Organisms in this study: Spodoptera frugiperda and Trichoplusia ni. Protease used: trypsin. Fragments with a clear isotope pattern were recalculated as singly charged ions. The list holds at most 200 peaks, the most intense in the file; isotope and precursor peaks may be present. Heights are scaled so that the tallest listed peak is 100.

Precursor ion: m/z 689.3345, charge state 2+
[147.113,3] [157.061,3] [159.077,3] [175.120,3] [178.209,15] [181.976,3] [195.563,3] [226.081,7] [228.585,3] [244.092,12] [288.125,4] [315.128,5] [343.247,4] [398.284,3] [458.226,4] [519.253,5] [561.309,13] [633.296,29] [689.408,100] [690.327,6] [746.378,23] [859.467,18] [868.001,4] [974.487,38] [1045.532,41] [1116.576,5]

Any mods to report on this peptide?
None to report.

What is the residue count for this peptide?
It has 13 residues.

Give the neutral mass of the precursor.
The value is 1376.654 Da, the product of (m/z − 1.00728) and 2.

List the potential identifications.
- SSSAADLLNSQER (prob. 0.99)

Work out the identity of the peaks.
mz,ion
157.061,b2-H2O
159.077,int SA
175.120,y1
244.092,b3-H2O
315.128,b4-H2O
519.253,y4
633.296,y5
746.378,y6
859.467,y7
974.487,y8
1045.532,y9
1116.576,y10

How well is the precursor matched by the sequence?
The calculated m/z equals 689.3339; accordingly, the error equals +0.9 ppm.

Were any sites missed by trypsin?
No missed cleavages.